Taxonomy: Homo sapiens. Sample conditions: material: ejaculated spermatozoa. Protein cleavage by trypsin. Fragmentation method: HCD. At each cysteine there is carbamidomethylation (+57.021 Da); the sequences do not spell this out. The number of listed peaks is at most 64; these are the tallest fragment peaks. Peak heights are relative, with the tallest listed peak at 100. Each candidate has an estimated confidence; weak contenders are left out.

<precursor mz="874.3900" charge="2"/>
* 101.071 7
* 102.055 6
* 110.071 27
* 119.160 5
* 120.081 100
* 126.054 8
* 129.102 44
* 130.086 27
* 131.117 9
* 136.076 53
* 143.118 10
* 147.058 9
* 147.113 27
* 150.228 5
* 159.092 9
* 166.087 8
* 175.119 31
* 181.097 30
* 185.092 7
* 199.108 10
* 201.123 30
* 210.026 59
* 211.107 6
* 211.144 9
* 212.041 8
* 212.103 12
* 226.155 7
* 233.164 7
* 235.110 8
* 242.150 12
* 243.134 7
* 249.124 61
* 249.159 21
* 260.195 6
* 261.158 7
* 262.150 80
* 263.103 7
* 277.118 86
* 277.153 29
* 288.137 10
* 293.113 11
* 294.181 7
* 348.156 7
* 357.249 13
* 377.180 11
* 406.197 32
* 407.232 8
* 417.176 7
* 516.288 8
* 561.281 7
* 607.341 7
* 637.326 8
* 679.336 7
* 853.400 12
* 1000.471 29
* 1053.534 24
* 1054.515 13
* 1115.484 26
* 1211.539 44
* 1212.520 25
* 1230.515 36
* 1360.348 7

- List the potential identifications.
  FELQDDFSEFLDSR (very likely)

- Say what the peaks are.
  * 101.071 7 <imm. Q>
* 102.055 6 <imm. E>
* 110.071 27 <?>
* 119.160 5 <?>
* 120.081 100 <imm. F>
* 126.054 8 <?>
* 129.102 44 <?>
* 130.086 27 <?>
* 131.117 9 <?>
* 136.076 53 <?>
* 143.118 10 <?>
* 147.058 9 <?>
* 147.113 27 <?>
* 150.228 5 <?>
* 159.092 9 <?>
* 166.087 8 <?>
* 175.119 31 <y1>
* 181.097 30 <?>
* 185.092 7 <?>
* 199.108 10 <?>
* 201.123 30 <?>
* 210.026 59 <?>
* 211.107 6 <?>
* 211.144 9 <?>
* 212.041 8 <?>
* 212.103 12 <?>
* 226.155 7 <?>
* 233.164 7 <int FL-CO>
* 235.110 8 <?>
* 242.150 12 <int LQ>
* 243.134 7 <int EL>
* 249.124 61 <a2>
* 249.159 21 <?>
* 260.195 6 <?>
* 261.158 7 <int FL>
* 262.150 80 <y2>
* 263.103 7 <int DF>
* 277.118 86 <b2>
* 277.153 29 <?>
* 288.137 10 <?>
* 293.113 11 <?>
* 294.181 7 <?>
* 348.156 7 <?>
* 357.249 13 <?>
* 377.180 11 <y3>
* 406.197 32 <?>
* 407.232 8 <?>
* 417.176 7 <?>
* 516.288 8 <?>
* 561.281 7 <?>
* 607.341 7 <?>
* 637.326 8 <y5>
* 679.336 7 <?>
* 853.400 12 <y7>
* 1000.471 29 <y8>
* 1053.534 24 <?>
* 1054.515 13 <?>
* 1115.484 26 <y9>
* 1211.539 44 <?>
* 1212.520 25 <y10-H2O>
* 1230.515 36 <y10>
* 1360.348 7 <?>

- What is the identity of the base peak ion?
  The peak at m/z 120.081 is imm. F: the immonium ion of phenylalanine.